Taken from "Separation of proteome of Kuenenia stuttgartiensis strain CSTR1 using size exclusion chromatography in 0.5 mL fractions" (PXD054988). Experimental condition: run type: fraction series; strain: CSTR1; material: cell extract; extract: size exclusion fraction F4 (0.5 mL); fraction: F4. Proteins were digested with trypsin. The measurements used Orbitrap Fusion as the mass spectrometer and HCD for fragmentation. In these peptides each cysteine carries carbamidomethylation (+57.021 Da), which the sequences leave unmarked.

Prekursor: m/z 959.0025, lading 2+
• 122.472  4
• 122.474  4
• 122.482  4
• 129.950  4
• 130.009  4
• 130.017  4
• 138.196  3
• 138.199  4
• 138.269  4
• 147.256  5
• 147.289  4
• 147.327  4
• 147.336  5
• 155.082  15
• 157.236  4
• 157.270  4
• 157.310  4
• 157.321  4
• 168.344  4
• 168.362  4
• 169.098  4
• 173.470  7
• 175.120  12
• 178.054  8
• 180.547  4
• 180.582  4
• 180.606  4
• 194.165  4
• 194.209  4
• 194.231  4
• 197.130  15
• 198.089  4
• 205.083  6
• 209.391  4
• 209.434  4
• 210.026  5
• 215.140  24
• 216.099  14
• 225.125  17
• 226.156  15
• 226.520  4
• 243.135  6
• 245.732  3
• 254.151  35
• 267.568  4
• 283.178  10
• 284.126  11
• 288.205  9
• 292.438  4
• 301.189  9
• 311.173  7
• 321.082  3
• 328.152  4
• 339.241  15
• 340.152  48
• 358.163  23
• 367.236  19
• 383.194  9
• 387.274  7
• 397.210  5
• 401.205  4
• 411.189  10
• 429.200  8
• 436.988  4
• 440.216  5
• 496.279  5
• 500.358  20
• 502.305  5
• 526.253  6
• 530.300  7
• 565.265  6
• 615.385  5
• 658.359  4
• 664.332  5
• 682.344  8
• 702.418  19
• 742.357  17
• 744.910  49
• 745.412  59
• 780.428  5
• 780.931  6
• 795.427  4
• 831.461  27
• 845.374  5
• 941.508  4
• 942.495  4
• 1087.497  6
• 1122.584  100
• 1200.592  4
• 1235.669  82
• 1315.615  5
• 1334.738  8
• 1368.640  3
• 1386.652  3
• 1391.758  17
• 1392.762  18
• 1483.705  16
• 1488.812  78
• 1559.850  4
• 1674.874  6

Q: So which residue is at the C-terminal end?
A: It is arginine (R).

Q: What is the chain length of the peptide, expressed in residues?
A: 17 residues.

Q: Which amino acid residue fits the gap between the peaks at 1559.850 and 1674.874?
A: Gap: 115.024 | Match: aspartate (D) | Residue mass: 115.027

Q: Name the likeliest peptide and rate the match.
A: {"EIDAPGVIYQESDLVIR": 0.99}

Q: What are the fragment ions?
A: internal PG = 155.082, internal AP = 169.098, y(1) = 175.120, a(2) = 215.140, b(2)-H2O = 225.125, b(2) = 243.135, internal PGV = 254.151, internal DAP = 284.126, y(2) = 288.205, b(3)-H2O = 340.152, b(3) = 358.163, internal PGVI = 367.236, y(3) = 387.274, internal IDAP = 397.210, a(4) = 401.205, b(4)-H2O = 411.189, b(4) = 429.200, y(4) = 500.358, b(5) = 526.253, internal PGVIY = 530.300, b(6)-H2O = 565.265, y(5) = 615.385, internal PGVIYQ = 658.359, b(7)-H2O = 664.332, b(7) = 682.344, y(6) = 702.418, y(13) 2+ = 744.910, y(13) 2+ isotope = 745.412, y(14) 2+ = 780.428, y(14) 2+ isotope = 780.931, b(8) = 795.427, y(7) = 831.461, y(8)-H2O = 941.508, y(8)-NH3 = 942.495, y(9) = 1122.584, y(10) = 1235.669, y(11) = 1334.738, y(12) = 1391.758, y(12) isotope = 1392.762, y(13) = 1488.812, y(14) = 1559.850, y(15) = 1674.874